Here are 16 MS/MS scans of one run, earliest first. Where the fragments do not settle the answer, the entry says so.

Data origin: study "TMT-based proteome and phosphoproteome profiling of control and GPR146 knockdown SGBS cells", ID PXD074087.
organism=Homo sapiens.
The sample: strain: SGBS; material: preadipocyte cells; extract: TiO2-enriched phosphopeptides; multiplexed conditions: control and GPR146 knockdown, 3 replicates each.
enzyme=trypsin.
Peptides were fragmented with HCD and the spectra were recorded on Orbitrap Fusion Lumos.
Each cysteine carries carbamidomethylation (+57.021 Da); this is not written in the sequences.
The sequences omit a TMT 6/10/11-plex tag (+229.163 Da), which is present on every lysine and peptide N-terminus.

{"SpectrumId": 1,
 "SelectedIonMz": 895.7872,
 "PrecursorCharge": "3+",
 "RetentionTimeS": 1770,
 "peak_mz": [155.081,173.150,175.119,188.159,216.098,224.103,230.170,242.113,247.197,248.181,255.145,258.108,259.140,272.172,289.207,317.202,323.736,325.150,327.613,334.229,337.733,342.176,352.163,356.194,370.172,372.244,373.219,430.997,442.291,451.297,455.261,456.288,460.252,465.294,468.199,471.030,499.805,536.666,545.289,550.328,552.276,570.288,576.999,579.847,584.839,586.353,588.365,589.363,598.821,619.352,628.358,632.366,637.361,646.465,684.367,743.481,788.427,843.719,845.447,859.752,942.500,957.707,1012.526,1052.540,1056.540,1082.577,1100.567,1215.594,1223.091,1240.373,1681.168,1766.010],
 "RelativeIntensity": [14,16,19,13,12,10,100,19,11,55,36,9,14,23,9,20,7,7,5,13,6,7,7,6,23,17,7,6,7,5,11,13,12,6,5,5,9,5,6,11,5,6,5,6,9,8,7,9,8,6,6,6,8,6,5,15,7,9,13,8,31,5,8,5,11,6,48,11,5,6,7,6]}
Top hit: SKSPAS(+79.97)TSSVN(+0.98)GTPGSQLSTPR
Certainty: medium, 80%
Other possibilities: SKS(+79.97)PASTSSVNGTPGSQLSTPR as its M+1 isotope - very low, 10%
Species: Homo sapiens
Identified fragments for the leading candidate: [(230.17, "intact tag"), (1100.57, "y11"), (255.15, "y2-NH3"), (942.50, "y9"), (370.17, "internal-PGSQ"), (272.17, "y2"), (317.20, "b1"), (242.11, "internal-PGS"), (175.12, "y1"), (372.24, "b3-H2O 2+"), (743.48, "b3-H2O"), (456.29, "b5-H2O 2+"), (845.45, "y8"), (460.25, "y4"), (550.33, "b7-H3PO4 2+"), (1215.59, "y12"), (224.10, "internal-PGS-H2O"), (499.81, "b6-H3PO4 2+"), (289.21, "a1"), (637.36, "b9-H3PO4 2+"), (788.43, "y7"), (373.22, "y3"), (465.29, "b5 2+"), (570.29, "internal-PGSQLS"), (337.73, "b2 2+"), (356.19, "y3-NH3"), (646.47, "a2"), (684.37, "y6-NH3")]

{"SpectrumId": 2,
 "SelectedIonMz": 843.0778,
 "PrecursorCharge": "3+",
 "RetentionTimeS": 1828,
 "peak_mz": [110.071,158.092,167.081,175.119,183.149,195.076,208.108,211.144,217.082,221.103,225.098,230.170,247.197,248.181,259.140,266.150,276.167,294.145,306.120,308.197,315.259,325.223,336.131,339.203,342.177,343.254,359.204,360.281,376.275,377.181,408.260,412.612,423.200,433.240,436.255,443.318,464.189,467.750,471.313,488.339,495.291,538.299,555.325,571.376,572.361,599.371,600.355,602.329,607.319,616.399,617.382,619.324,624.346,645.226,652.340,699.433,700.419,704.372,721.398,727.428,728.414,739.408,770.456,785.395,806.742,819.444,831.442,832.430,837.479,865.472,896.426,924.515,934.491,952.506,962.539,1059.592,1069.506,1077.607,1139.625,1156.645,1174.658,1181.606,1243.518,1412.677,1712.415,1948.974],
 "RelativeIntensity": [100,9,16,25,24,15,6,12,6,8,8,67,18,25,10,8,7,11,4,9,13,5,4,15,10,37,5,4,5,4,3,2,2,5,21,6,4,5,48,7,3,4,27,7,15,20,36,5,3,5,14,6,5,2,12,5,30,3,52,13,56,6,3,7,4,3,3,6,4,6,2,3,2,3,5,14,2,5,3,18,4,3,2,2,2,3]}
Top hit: LQQ(+0.98)QHS(+79.97)EQPPLQPSPVM(+15.99)TR
Certainty: very low, 35%
Other possibilities: LQQQ(+0.98)HS(+79.97)EQPPLQPSPVM(+15.99)TR - very low, 15%
Identified fragments for the leading candidate: [(110.07, "imm. H"), (230.17, "intact tag"), (728.41, "b4"), (471.31, "b2"), (343.25, "b1"), (600.36, "b3"), (700.42, "a4"), (555.33, "y5-CH4SO"), (175.12, "y1"), (436.26, "internal-QPPL"), (572.36, "a3"), (339.20, "internal-PLQ"), (315.26, "a1"), (259.14, "y2-NH3"), (308.20, "internal-PPL"), (158.09, "y1-NH3"), (276.17, "y2"), (785.40, "y7-H2O"), (443.32, "a2"), (865.47, "b5"), (619.32, "y5"), (739.41, "y7-CH4SO"), (359.20, "y3-CH4SO"), (433.24, "b5 2+"), (1077.61, "y10-CH4SO"), (467.75, "b6-H3PO4 2+"), (837.48, "a5"), (1174.66, "y11-CH4SO"), (423.20, "y3"), (934.49, "b6-H3PO4")]

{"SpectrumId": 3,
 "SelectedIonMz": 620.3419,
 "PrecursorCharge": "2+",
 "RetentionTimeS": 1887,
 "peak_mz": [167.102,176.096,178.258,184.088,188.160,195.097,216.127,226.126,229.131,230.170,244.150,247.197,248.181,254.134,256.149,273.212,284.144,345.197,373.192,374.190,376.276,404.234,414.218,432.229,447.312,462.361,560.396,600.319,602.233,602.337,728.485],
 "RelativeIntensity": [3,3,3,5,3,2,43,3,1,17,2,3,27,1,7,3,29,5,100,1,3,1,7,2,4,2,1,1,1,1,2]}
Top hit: DS(+79.97)PALAK
Certainty: fairly high, 90%
Intensity explained: 14%; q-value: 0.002; Species: Homo sapiens; Residues whose order the peaks leave open: P3-A4
Identified fragments: [(230.17, "intact tag"), (414.22, "b2-H3PO4"), (345.20, "b1"), (447.31, "y2"), (376.28, "y1"), (728.49, "y5"), (560.40, "y3")]

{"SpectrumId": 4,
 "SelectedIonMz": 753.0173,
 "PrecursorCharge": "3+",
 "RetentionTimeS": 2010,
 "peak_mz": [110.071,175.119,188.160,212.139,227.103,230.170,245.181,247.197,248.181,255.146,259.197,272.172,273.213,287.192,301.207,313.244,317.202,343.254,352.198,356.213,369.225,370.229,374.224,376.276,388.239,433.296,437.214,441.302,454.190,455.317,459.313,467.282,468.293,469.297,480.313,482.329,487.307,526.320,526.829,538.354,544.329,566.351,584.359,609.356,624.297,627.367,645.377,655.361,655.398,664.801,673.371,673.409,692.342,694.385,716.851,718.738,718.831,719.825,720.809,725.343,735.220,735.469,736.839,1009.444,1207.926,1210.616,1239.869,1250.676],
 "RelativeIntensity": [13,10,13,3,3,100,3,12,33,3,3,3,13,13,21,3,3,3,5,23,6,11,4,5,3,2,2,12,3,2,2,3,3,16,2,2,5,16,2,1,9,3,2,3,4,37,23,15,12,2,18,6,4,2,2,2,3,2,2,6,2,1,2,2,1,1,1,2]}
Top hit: AS(+79.97)PNS(+79.97)DEDKPEVPPR as its M+1 isotope
Certainty: high, 98%
Intensity explained: 33%; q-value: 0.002; Species: Homo sapiens; Residues whose order the peaks leave open: S2-K9, P10-E11
Identified fragments: [(230.17, "intact tag"), (301.21, "b1"), (273.21, "a1"), (370.23, "b2-H3PO4"), (175.12, "y1"), (369.23, "y3"), (352.20, "y3-NH3"), (467.28, "b3-H3PO4"), (272.17, "y2"), (468.29, "y4"), (255.15, "y2-NH3"), (694.39, "y6")]

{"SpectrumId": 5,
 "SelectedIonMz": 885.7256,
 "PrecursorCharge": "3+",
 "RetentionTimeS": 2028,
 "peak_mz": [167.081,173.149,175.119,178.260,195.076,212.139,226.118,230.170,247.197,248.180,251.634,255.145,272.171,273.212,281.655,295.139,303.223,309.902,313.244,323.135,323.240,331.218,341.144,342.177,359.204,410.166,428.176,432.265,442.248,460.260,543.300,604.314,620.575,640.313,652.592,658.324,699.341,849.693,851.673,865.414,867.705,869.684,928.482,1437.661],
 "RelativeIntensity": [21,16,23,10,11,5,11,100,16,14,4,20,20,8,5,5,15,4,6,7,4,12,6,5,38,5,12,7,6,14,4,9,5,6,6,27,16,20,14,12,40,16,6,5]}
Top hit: TEM(+15.99)DKSPFNS(+79.97)PS(+79.97)PQDSPR as its M+1 isotope
Certainty: low, 55%
Other possibilities: TEM(+15.99)DKS(+79.97)PFNSPS(+79.97)PQDSPR as its M+1 isotope - very low, 25%; TEM(+15.99)DKS(+79.97)PFNS(+79.97)PSPQDSPR as its M+1 isotope - very low, 5%
Species: Homo sapiens
Identified fragments for the leading candidate: [(230.17, "intact tag"), (359.20, "y3"), (658.32, "b4-CH4SO"), (175.12, "y1"), (255.15, "y2-NH3"), (272.17, "y2"), (699.34, "y6"), (303.22, "a1"), (460.26, "b2"), (428.18, "internal-PQDS"), (331.22, "b1"), (865.41, "y8-H3PO4"), (432.27, "a2"), (341.14, "internal-PQD"), (442.25, "b2-H2O"), (342.18, "y3-NH3"), (543.30, "b3-CH4SO")]

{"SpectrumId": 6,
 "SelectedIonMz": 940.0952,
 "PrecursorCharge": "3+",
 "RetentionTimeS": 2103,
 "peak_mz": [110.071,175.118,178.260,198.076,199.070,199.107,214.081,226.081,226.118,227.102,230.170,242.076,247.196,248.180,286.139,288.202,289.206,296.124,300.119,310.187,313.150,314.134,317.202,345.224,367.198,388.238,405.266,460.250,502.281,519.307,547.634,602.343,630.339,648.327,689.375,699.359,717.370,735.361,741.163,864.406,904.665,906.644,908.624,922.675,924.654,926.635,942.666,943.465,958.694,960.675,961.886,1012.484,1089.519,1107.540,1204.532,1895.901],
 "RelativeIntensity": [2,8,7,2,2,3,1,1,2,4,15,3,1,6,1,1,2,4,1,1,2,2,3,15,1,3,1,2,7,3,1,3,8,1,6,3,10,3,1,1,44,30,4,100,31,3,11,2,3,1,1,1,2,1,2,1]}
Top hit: SANQSPQ(+0.98)S(+79.97)VGSSGVDSGVESTSDGLR
Certainty: low, 45%
Other possibilities: SANQSPQSVGSSGVDS(+79.97)GVESTSDGLR as its M+1 isotope - very low, 15%; SANQSPQSVGS(+79.97)SGVDSGVESTSDGLR as its M+1 isotope - very low, 15%; SANQSPQSVGSS(+79.97)GVDSGVESTSDGLR as its M+1 isotope - very low, 10%
Species: Homo sapiens
Identified fragments for the leading candidate: [(230.17, "intact tag"), (345.22, "y3"), (717.37, "b5"), (175.12, "y1"), (630.34, "b4"), (502.28, "b3"), (689.38, "a5"), (699.36, "b5-H2O"), (602.34, "a4"), (388.24, "b2"), (317.20, "b1"), (735.36, "y7"), (460.25, "y4"), (289.21, "a1"), (943.47, "b7"), (1089.52, "y11-H2O"), (1204.53, "y12-H2O"), (864.41, "y8"), (1012.48, "b8-H3PO4"), (648.33, "y6"), (288.20, "y2")]

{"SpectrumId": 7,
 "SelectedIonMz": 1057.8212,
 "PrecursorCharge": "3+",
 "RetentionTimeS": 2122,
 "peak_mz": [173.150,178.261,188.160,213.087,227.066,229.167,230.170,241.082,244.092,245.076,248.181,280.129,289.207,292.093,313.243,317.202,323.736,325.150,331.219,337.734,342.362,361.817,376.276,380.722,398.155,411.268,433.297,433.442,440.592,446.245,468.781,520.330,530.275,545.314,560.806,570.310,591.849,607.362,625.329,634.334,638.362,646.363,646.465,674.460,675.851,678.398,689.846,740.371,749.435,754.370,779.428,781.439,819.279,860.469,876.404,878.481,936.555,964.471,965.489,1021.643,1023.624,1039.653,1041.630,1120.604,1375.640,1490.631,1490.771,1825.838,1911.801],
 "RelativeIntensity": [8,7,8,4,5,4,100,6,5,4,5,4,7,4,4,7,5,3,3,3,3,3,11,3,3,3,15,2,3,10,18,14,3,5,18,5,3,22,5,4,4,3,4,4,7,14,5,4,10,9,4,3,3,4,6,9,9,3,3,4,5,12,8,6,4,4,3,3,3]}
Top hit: SKFDS(+79.97)DEEEEDTENVEAASSGK as its M+1 isotope
Certainty: high, 99%
Intensity explained: 62%; Species: Homo sapiens; Residues whose order the peaks leave open: S5-V15
Identified fragments: [(230.17, "intact tag"), (607.36, "y4"), (468.78, "b4 2+"), (560.81, "b6-H3PO4 2+"), (433.30, "y2"), (520.33, "y3"), (678.40, "y5"), (376.28, "y1"), (749.44, "y6"), (754.37, "b9-H3PO4 2+"), (878.48, "y7"), (936.56, "b4"), (289.21, "a1"), (317.20, "b1"), (876.40, "b11-H3PO4 2+"), (1120.60, "b6-H3PO4"), (625.33, "b7-H3PO4 2+"), (227.07, "internal-DE-H2O"), (244.09, "internal-EN"), (689.85, "b8-H3PO4 2+"), (860.47, "y7-H2O"), (674.46, "b2"), (245.08, "internal-DE"), (646.47, "a2"), (411.27, "b3 2+"), (337.73, "b2 2+")]

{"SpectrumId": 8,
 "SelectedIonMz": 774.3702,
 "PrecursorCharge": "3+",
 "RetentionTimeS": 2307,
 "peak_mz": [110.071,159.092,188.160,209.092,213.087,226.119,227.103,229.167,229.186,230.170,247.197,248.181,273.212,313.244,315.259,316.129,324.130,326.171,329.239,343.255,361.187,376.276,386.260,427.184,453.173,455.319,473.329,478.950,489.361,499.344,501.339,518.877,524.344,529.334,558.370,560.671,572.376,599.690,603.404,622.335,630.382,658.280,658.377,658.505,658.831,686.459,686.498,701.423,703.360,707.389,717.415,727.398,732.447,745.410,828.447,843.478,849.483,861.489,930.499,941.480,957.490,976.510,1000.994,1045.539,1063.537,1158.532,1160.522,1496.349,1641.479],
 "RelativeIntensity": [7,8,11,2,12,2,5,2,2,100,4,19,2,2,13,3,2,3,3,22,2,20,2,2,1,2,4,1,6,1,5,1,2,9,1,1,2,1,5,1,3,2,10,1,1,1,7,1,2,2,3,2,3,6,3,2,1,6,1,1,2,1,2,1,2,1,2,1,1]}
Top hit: LWESM(+15.99)ERS(+79.97)DEENLK as its M+1 isotope
Certainty: fairly high, 85%
Other possibilities: LWES(+79.97)M(+15.99)ERSDEENLK as its M+1 isotope - very low, 10%
Intensity explained: 63%; Species: Homo sapiens; Residues whose order the peaks leave open: M5-S8
Identified fragments for the leading candidate: [(230.17, "intact tag"), (343.26, "b1"), (376.28, "y1"), (315.26, "a1"), (658.38, "b3"), (529.33, "b2"), (159.09, "imm. W"), (861.49, "y5"), (745.41, "b4"), (489.36, "y2"), (501.34, "a2"), (603.40, "y3"), (732.45, "y4"), (828.45, "b5-CH4SO"), (717.42, "a4"), (630.38, "a3"), (843.48, "y5-H2O"), (727.40, "b4-H2O"), (957.49, "b6-CH4SO"), (1045.54, "y7-H3PO4"), (976.51, "y6")]

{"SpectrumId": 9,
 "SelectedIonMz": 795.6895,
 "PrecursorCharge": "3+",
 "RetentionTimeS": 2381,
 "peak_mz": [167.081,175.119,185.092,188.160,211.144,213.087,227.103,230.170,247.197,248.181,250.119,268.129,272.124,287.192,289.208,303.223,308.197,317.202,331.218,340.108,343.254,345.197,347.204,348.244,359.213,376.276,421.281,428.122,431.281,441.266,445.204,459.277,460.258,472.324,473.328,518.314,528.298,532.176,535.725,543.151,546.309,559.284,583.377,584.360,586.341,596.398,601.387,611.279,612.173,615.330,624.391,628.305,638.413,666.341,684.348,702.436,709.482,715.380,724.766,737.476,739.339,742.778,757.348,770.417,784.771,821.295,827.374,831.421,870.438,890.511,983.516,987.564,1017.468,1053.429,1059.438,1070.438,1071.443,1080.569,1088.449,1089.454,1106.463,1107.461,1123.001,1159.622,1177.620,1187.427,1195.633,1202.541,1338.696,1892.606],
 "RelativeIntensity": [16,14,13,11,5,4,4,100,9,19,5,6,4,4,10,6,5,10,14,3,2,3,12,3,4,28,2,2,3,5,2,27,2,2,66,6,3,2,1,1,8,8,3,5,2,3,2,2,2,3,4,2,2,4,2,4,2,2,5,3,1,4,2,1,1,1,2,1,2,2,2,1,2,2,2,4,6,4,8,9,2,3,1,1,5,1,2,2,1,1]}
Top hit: TQSS(+79.97)S(+79.97)CEDLPSTTQPK as its M+1 isotope
Certainty: medium, 65%
Other possibilities: TQSSS(+79.97)CEDLPS(+79.97)TTQPK as its M+1 isotope - very low, 10%; TQSS(+79.97)SCEDLPS(+79.97)TTQPK as its M+1 isotope - very low, 10%
Species: Homo sapiens
Identified fragments for the leading candidate: [(230.17, "intact tag"), (473.33, "y2"), (376.28, "y1"), (459.28, "b2"), (331.22, "b1"), (546.31, "b3"), (518.31, "a3"), (303.22, "a1"), (441.27, "b2-H2O"), (584.36, "y3-NH3"), (702.44, "y4"), (615.33, "b4-H3PO4"), (431.28, "a2"), (583.38, "y3-H2O"), (528.30, "b3-H2O"), (827.37, "y12-H2O 2+"), (601.39, "y3"), (890.51, "y6"), (987.56, "y7")]

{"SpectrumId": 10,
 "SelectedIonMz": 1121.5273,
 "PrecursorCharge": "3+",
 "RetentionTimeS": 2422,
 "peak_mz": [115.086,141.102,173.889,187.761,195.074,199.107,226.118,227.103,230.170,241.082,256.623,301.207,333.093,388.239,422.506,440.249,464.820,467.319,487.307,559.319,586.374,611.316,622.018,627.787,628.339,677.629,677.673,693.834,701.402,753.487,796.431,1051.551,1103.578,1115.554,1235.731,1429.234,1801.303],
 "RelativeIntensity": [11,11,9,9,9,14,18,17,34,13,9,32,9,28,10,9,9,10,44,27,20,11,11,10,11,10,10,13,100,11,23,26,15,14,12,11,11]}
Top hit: ASVVDPSTESSPAPQEGSEQPASPAS(+79.97)PLSSR as its M+1 isotope
Certainty: fairly high, 90%
Intensity explained: 56%; Species: Homo sapiens; Residues whose order the peaks leave open: P6-S26, P27-R31
Identified fragments: [(701.40, "b5"), (487.31, "b3"), (230.17, "intact tag"), (301.21, "b1"), (388.24, "b2"), (559.32, "y5"), (1051.55, "y11-H3PO4"), (796.43, "y8-H3PO4"), (586.37, "b4"), (226.12, "internal-PQ"), (628.34, "y6-H3PO4")]

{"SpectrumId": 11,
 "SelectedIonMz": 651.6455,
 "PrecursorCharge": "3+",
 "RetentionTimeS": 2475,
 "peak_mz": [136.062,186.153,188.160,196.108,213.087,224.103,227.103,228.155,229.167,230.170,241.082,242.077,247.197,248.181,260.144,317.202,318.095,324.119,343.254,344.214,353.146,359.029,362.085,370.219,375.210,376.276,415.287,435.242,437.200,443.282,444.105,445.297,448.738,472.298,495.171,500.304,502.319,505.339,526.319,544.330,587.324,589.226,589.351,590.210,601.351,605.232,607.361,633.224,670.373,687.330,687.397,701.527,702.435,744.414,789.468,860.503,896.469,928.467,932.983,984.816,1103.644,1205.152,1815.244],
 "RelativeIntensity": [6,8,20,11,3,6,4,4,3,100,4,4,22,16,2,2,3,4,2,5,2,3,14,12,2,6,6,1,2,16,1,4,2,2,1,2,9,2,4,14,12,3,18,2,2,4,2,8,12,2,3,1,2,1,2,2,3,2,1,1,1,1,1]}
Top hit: GGVTGS(+79.97)PEASISGS(+79.97)K as its M+1 isotope
Certainty: fairly high, 95%
Intensity explained: 49%; Species: Homo sapiens; Residues whose order the peaks leave open: G1-G2, S6-I11, S12-S14
Identified fragments: [(230.17, "intact tag"), (589.35, "y4-H3PO4"), (443.28, "b3"), (544.33, "b4"), (670.37, "b6-H3PO4"), (502.32, "y3-H3PO4"), (376.28, "y1"), (415.29, "a3"), (344.21, "b2"), (445.30, "y2-H3PO4"), (526.32, "b4-H2O"), (896.47, "b8-H3PO4"), (789.47, "y6-H3PO4"), (860.50, "y7-H3PO4"), (601.35, "b5"), (687.33, "y4"), (702.44, "y5-H3PO4")]

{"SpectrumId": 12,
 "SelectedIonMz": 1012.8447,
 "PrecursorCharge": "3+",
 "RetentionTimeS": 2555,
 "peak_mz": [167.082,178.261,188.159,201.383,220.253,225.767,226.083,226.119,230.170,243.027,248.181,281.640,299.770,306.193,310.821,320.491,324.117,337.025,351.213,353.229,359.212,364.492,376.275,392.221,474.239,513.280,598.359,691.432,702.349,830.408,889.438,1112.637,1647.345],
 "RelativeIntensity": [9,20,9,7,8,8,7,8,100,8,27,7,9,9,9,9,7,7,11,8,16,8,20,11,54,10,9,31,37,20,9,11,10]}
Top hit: EDLDQS(+79.97)PLVSSSDSPPRPQPAFK as its M+1 isotope
Certainty: low, 60%
Other possibilities: EDLDQSPLVSSSDS(+79.97)PPRPQPAFK as its M+1 isotope - very low, 10%; EDLDQSPLVS(+79.97)SSDSPPRPQPAFK as its M+1 isotope - very low, 5%; EDLDQSPLVSSS(+79.97)DSPPRPQPAFK as its M+1 isotope - very low, 5%
Species: Homo sapiens
Identified fragments for the leading candidate: [(230.17, "intact tag"), (474.24, "b2"), (702.35, "b4"), (691.43, "y4"), (830.41, "b5"), (376.28, "y1"), (359.21, "b1"), (351.21, "internal-PPR")]

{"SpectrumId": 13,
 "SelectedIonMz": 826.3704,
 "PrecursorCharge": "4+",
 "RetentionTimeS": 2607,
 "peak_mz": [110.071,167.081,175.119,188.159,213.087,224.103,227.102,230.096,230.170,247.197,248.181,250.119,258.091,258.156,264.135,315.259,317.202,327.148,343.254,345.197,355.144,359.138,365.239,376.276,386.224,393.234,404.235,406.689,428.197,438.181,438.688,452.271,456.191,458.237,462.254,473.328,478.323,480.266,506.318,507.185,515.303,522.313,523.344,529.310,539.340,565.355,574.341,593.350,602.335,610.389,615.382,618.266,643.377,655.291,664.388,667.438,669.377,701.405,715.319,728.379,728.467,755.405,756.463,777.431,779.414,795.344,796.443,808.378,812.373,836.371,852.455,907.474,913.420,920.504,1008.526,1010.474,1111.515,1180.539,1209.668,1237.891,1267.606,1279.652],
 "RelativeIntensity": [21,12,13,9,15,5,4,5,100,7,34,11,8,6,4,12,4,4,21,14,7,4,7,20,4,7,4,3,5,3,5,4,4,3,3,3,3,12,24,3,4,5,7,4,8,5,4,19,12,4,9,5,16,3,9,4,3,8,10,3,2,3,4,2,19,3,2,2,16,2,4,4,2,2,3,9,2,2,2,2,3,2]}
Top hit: YSLADQTSGDQSPLPPCT(+79.97)PTPPCAEM(+15.99)R as its M+1 isotope
Certainty: very low, 35%
Other possibilities: YSLADQTSGDQS(+79.97)PLPPCTPTPPCAEM(+15.99)R as its M+1 isotope - very low, 25%; YSLADQTSGDQSPLPPCTPT(+79.97)PPCAEM(+15.99)R as its M+1 isotope - very low, 20%
Species: Homo sapiens
Identified fragments for the leading candidate: [(230.17, "intact tag"), (779.41, "b5"), (593.35, "b3"), (812.37, "y7-CH4SO"), (175.12, "y1"), (480.27, "b2"), (715.32, "y6-CH4SO"), (664.39, "b4"), (1010.47, "y9-CH4SO"), (393.23, "b1"), (365.24, "a1"), (258.16, "y2-CH4SO"), (565.36, "a3"), (618.27, "y5-CH4SO"), (438.69, "y7 2+"), (907.47, "b6"), (452.27, "a2"), (406.69, "y7-CH4SO 2+"), (462.25, "b2-H2O"), (458.24, "y4-CH4SO"), (1267.61, "b10"), (1008.53, "b7"), (913.42, "y8-CH4SO")]

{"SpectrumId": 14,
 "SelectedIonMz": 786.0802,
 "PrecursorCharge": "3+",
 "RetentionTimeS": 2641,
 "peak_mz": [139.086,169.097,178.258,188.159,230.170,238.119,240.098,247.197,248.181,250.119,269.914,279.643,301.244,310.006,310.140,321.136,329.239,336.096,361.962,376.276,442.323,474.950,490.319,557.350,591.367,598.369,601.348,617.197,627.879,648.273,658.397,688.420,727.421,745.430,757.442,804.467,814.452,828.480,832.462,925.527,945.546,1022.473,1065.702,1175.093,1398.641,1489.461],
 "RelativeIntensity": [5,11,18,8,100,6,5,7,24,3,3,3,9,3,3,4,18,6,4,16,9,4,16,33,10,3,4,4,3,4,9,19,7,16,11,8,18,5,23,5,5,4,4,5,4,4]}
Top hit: VLDTSSLTQSAPAS(+79.97)PTNK as its M+1 isotope
Certainty: high, 99%
Intensity explained: 72%; Species: Homo sapiens; Residues whose order the peaks leave open: T8-S14
Identified fragments: [(230.17, "intact tag"), (557.35, "b3"), (832.46, "b6"), (688.42, "y4"), (814.45, "b6-H2O"), (329.24, "b1"), (745.43, "b5"), (490.32, "y2"), (376.28, "y1"), (169.10, "internal-AP"), (757.44, "y5-H3PO4"), (591.37, "y3"), (301.24, "a1"), (442.32, "b2"), (658.40, "b4"), (804.47, "a6"), (727.42, "b5-H2O"), (336.10, "internal-PAS(+79.97)"), (945.55, "b7"), (925.53, "y7-H3PO4"), (828.48, "y6-H3PO4")]

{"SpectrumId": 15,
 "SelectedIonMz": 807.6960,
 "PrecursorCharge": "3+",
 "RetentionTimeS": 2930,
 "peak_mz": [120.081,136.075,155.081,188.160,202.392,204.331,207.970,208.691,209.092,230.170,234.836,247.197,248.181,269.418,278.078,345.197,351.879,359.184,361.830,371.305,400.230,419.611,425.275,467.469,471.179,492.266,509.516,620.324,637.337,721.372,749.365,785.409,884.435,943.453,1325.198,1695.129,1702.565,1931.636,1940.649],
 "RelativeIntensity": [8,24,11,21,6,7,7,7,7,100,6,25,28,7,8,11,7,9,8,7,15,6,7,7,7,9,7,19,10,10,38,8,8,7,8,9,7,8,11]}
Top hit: DFQEYVEPGEDFPAS(+79.97)PQR as its M+1 isotope
Certainty: medium, 70%
Identified fragments: [(230.17, "intact tag"), (749.37, "b4"), (136.08, "imm. Y"), (620.32, "b3"), (400.23, "y3"), (345.20, "b1"), (637.34, "y6-H3PO4"), (721.37, "a4"), (492.27, "b2"), (120.08, "imm. F")]

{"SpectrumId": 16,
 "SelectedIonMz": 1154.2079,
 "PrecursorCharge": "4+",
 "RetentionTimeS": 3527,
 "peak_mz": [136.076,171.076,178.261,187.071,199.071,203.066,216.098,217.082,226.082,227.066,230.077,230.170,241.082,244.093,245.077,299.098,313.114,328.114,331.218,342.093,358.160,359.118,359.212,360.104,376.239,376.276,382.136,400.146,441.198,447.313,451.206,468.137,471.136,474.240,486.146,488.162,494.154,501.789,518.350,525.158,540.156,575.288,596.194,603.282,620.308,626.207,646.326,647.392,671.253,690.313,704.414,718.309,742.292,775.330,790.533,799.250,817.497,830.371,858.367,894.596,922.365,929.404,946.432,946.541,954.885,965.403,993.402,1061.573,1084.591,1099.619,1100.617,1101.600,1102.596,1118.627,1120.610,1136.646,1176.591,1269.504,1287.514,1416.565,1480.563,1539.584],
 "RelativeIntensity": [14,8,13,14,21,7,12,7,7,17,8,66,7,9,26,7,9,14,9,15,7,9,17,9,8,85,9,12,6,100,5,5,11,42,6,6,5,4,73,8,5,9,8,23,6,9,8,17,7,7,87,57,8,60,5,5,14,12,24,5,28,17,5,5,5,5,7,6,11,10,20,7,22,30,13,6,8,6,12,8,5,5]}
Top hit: EDEDGM(+15.99)ANEDELDNTYTGS(+79.97)GDEDALS(+79.97)EEDDELGEAAK as its M+1 isotope
Certainty: very low, 10%
Other possibilities: EDEDGM(+15.99)ANEDELDNT(+79.97)YTGS(+79.97)GDEDALSEEDDELGEAAK as its M+1 isotope - very low, 10%; EDEDGM(+15.99)ANEDELDNTYT(+79.97)GS(+79.97)GDEDALSEEDDELGEAAK as its M+1 isotope - very low, 10%; EDEDGM(+15.99)ANEDELDNTY(+79.97)TGS(+79.97)GDEDALSEEDDELGEAAK as its M+1 isotope - very low, 10%
Identified fragments for the leading candidate: [(447.31, "y2"), (704.41, "y5"), (376.28, "y1"), (518.35, "y3"), (230.17, "intact tag"), (775.33, "b5"), (718.31, "b4"), (474.24, "b2"), (922.37, "b6"), (245.08, "internal-DE"), (858.37, "b6-CH4SO"), (603.28, "b3"), (227.07, "internal-DE-H2O"), (359.21, "b1"), (647.39, "y4"), (929.40, "b7-CH4SO"), (342.09, "internal-DED-H2O"), (817.50, "y6"), (187.07, "internal-DA"), (136.08, "imm. Y"), (216.10, "internal-NT"), (1287.51, "b10-CH4SO"), (575.29, "a3"), (359.12, "internal-NED"), (360.10, "internal-DED"), (331.22, "a1"), (244.09, "internal-NE"), (230.08, "internal-DN"), (1416.57, "b11-CH4SO"), (1176.59, "y9"), (226.08, "internal-NE-H2O"), (217.08, "internal-DE-CO"), (358.16, "internal-DEL"), (993.40, "b7"), (690.31, "a4"), (488.16, "internal-NEDE"), (1061.57, "y8"), (946.54, "y7"), (1480.56, "b11"), (965.40, "a7")]